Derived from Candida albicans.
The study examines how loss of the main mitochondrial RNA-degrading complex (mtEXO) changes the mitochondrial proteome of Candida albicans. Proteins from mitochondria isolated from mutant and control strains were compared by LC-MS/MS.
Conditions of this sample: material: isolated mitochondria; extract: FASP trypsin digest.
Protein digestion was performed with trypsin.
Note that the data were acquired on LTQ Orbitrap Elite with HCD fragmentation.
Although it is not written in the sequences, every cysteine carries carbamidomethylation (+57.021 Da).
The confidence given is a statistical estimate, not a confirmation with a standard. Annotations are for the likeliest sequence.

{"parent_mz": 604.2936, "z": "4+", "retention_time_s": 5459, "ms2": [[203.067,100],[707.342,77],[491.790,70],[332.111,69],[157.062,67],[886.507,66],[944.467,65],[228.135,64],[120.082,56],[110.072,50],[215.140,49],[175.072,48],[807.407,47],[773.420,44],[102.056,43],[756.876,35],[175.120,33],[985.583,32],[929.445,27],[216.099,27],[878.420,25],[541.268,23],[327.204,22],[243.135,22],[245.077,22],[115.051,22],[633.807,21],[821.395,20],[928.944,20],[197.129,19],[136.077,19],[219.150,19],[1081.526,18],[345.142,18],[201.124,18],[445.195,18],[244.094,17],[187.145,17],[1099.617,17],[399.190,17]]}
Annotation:
* 175.120 = y(1) +R
* 807.407 = y(7)
* 944.467 = y(8) +H
* 1081.526 = y(9) +H
* 541.268 = y(9)(2+)
* 633.807 = y(11)(2+) +NA
* 707.342 = y(12)(2+) +F
* 756.876 = y(13)(2+) +V
* 821.395 = y(14)(2+) +E
* 878.420 = y(15)(2+) +N
* 928.944 = y(16)(2+) +T
* 203.067 = b(2) +SD
* 332.111 = b(3) +E
* 445.195 = b(4) +I
* 175.072 = a(2)
* 187.145 = int LT-CO
* 197.129 = int LT-H2O
* 215.140 = int LT
* 216.099 = int TN
* 243.135 = int EI
* 244.094 = int NE
* 245.077 = int DE
* 345.142 = int TNE
* 102.056 = imm E
* 110.072 = imm H
* 120.082 = imm F
* 929.445 = y(16)(2+) M+1
Candidate peptides:
1. SDEILTNEVFNAHHSETAMLR [0.99]
Modifications: none
Precursor error: +5.0 ppm
Intensity explained: 67%
Bonds covered: 13 of 20
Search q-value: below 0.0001
Protein's organism: Candida albicans
Measured neutral mass: 2413.145 Da